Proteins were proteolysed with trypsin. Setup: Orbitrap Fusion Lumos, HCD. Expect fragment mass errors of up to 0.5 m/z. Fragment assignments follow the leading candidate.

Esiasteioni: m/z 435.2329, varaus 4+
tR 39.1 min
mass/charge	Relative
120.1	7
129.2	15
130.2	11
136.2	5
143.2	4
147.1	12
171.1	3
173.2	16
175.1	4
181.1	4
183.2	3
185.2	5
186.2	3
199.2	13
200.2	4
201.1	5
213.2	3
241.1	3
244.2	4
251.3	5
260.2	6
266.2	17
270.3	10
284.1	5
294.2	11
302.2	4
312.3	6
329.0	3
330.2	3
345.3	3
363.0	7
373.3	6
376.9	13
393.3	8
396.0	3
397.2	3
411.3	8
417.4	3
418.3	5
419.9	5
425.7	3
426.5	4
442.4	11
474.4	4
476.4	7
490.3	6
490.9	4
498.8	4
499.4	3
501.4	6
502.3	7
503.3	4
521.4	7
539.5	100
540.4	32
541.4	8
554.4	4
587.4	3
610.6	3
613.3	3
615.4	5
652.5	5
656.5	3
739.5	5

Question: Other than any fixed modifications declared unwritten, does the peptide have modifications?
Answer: Modifications to report: none.

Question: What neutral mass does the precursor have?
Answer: 1736.902 Da = 4 × (m/z − 1.00728).

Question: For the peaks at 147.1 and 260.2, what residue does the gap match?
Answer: The two peaks differ by 113.1; this matches leucine or isoleucine (L/I), residue mass 113.1.

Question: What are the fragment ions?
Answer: {"y1-H2O": 129.2, "y1": 147.1, "b2-NH3": 241.1, "y2": 260.2, "b6²⁺": 376.9, "b8²⁺": 490.3, "b5": 615.4}

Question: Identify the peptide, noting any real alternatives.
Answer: TRDELHNIQEELIK (prob. 99%)

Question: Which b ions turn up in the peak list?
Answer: b5, b6 and b8.